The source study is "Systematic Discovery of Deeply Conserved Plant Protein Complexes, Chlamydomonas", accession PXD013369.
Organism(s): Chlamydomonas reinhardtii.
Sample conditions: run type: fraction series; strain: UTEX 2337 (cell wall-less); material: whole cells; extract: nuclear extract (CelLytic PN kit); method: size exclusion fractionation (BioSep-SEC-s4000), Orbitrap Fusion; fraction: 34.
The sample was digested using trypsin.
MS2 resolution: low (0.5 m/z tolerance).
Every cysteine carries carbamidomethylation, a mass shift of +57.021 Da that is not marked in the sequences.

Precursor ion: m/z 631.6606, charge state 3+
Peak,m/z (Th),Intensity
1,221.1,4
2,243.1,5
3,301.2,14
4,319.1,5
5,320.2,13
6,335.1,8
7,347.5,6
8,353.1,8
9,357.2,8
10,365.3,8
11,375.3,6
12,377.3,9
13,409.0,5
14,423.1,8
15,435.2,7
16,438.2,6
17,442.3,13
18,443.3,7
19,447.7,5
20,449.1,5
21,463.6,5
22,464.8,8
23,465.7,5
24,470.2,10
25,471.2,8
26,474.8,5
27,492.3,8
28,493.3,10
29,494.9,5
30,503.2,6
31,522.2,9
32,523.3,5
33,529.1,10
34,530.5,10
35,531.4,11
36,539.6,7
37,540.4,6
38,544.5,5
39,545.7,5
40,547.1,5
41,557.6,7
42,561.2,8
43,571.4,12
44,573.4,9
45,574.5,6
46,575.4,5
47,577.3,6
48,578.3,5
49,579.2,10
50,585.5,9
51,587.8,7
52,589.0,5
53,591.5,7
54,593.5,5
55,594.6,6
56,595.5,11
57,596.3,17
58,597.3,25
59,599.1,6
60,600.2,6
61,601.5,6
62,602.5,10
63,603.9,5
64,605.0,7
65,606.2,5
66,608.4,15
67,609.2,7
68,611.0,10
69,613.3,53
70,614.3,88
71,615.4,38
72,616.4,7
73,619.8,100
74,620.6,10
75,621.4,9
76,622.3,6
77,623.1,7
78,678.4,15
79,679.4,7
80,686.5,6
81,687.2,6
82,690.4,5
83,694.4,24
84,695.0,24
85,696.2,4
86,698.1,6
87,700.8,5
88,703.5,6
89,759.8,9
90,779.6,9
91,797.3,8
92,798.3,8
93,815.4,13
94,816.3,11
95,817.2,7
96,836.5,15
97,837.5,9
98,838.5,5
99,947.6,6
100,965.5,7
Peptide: EMNIDLVIEGTGVFIDK
Assignment confidence: very likely
Could also be: nothing close
Mods: none
Error: -0.1 ppm
Bonds covered: 6 of 16
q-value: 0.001
Neutral mass: 1891.960 Da
Residues whose order the peaks leave open: E1-V7, G12-V13, F14-K17
Identified fragments: 678.4 -> y6, 608.4 -> b11(2+), 836.5 -> y8, 815.4 -> b7, 470.2 -> b4-H2O, 837.5 -> y8+i, 779.6 -> y7, 759.8 -> b14(2+) or y14(2+), 522.2 -> y4, 797.3 -> b7-H2O, 464.8 -> b8(2+), 965.5 -> y9, 679.4 -> y6+i